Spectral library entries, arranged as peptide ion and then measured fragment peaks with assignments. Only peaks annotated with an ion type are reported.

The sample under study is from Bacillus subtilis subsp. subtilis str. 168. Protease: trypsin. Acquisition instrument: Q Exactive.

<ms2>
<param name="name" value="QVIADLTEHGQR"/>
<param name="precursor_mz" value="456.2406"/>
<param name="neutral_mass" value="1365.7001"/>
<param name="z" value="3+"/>
<m_z>101.072 102.056 110.072 157.133 175.119 185.129 186.088 187.071 187.144 197.129 200.139 201.123 210.124 211.108 215.140 228.135 229.118 249.133 300.155 303.177 323.208 324.192 360.200 364.178 394.244 420.721 478.234 497.257 504.747 509.272 570.295 622.356 626.302 727.350 840.438 955.454 1026.497</m_z>
<abundance>17 16 43 40 34 28 4 8 9 8 64 31 40 8 6 16 10 23 40 6 8 14 74 17 6 25 20 100 7 47 7 13 53 56 11 21 73</abundance>
<annotation>"a1" "E immonium" "H immonium" "IA-CO internal" "y1" "IA internal" "GQ internal" "AD internal" "LT-CO internal" "LT-H2O internal" "a2" "DL-CO internal" "b2-H2O" "b2-NH3" "LT internal" "b2" "DL internal" "y4(2+)" "IAD internal" "y2" "b3-H2O" "b3-NH3" "y3" "y6(2+)" "b4-H2O" "y7(2+)" "y8(2+)" "y4" "y9-H2O(2+)" "b5-H2O" "y10(2+)" "b6-H2O" "y5" "y6" "y7" "y8" "y9"</annotation>
</ms2>
Estimated probability: 99%

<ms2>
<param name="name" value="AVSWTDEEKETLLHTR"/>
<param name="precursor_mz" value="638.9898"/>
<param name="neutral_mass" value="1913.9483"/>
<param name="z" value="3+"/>
<m_z>102.055 110.072 143.118 159.092 171.113 175.119 187.107 207.113 217.082 240.134 246.123 258.145 274.119 276.165 346.125 413.223 526.308 740.436 829.412 829.908 863.928 869.477 997.577 1370.687 1471.735 1744.847</m_z>
<abundance>6 15 100 14 35 28 5 49 8 5 16 13 18 7 6 15 10 11 5 5 4 15 7 9 31 53</abundance>
<annotation>"E immonium" "H immonium" "a2" "W immonium" "b2" "y1" "VS internal" "y3(2+)" "TD internal" "b3-H2O" "SW-CO internal" "b3" "SW internal" "y2" "TDE internal" "y3" "y4" "y6" "y13(2+)" "y13(2+)+i" "y14-H2O(2+)" "y7" "y8" "y11" "y12" "y14"</annotation>
</ms2>
Estimated probability: 99%

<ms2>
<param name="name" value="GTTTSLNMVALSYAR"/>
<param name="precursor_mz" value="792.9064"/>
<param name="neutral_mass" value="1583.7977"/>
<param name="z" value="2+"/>
<m_z>131.082 136.075 159.077 175.119 242.113 343.161 409.218 496.253 609.333 680.377 779.438 910.488 1024.528 1137.607 1224.639</m_z>
<abundance>9 17 17 13 25 9 8 50 25 72 53 35 100 35 56</abundance>
<annotation>"a2" "Y immonium" "b2" "y1" "b3-H2O" "b4-H2O" "y3" "y4" "y5" "y6" "y7" "y8" "y9" "y10" "y11"</annotation>
</ms2>
Estimated probability: 99%